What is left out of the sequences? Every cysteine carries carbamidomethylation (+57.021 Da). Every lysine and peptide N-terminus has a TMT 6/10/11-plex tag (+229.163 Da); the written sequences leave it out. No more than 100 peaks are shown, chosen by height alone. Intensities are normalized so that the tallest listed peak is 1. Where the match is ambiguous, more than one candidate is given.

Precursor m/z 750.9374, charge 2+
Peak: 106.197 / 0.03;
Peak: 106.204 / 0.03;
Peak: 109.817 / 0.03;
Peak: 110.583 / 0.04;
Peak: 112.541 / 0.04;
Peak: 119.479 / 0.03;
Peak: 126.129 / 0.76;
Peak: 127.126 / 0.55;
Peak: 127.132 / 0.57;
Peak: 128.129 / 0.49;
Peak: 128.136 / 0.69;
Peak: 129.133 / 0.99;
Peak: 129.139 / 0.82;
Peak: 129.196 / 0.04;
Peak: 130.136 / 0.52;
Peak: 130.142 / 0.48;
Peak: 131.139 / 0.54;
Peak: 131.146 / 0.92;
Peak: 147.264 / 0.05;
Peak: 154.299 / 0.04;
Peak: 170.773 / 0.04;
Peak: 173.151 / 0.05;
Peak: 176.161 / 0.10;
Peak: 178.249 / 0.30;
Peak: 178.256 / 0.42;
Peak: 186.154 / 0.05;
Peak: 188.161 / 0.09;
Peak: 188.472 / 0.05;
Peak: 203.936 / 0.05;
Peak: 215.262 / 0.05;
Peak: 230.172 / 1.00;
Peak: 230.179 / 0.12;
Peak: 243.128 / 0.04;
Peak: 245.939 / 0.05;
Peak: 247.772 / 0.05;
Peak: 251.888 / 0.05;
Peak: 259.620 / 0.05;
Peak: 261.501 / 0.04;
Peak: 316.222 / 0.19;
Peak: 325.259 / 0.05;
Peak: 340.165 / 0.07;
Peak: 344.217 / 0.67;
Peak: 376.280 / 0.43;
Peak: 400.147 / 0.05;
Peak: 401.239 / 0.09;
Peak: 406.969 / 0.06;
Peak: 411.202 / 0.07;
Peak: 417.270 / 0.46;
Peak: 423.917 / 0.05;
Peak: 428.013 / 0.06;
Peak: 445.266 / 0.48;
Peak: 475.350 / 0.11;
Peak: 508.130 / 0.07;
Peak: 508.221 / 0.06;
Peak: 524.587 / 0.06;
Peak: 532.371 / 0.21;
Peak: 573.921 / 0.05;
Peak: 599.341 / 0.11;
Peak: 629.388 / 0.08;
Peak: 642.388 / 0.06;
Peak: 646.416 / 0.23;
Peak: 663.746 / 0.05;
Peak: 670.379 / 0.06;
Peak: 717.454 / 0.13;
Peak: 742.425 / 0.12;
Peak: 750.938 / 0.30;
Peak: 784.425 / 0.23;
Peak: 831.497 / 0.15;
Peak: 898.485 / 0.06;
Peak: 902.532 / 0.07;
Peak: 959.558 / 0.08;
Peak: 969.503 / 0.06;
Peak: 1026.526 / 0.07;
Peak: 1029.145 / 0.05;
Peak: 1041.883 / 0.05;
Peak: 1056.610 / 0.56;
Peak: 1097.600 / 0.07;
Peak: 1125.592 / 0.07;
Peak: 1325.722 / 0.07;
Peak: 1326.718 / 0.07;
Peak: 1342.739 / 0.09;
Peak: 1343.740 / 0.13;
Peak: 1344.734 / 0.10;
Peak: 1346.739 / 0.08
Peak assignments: 376.28 y1 +K, 475.35 y2 +V, 532.37 y3 +G, 646.42 y4 +N, 717.45 y5 +A, 831.50 y6 +N, 902.53 y7 +A, 959.56 y8 +G, 1056.61 y9 +P, 344.22 b1 +N, 445.27 b2 +T, 599.34 b4 +PG, 670.38 b5 +A, 784.43 b6 +N, 969.50 b8 +AN, 1026.53 b9 +G, 1125.59 b10 +V, 629.39 y4-NH3, 316.22 a1, 417.27 a2, 642.39 a5, 1097.60 a10, 742.43 parent-NH3 2+, 750.94 parent 2+, 340.17 int. PGAN, 411.20 int. PGANA, 230.17 tag ion, 126.13 reporter, 127.13 reporter, 127.13 reporter, 128.13 reporter, 128.14 reporter, 129.13 reporter, 129.14 reporter, 130.14 reporter, 130.14 reporter, 131.14 reporter, 131.15 reporter
Assignment: NTPGANANGVK
Probability correct: 0.99
Theoretical neutral mass: 1499.8462 Da | Share of listed intensity explained: 80% | Bonds covered: 10 of 10 | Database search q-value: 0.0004 | Protein: D-3-phosphoglycerate dehydrogenase (Dhaf_4578, B8FWT1) | Protein's organism: Desulfitobacterium hafniense | Cleavage: one end was not made by the enzyme | Residues the ladder does not order: none

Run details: Species of origin: Desulfitobacterium hafniense DCB-2. The sample: strain: DCB-2; material: cells; extract: OFF-Gel peptide fraction; fraction: 12. Proteins were proteolysed with trypsin. Spectra from Orbitrap Fusion Lumos, fragmentation method HCD.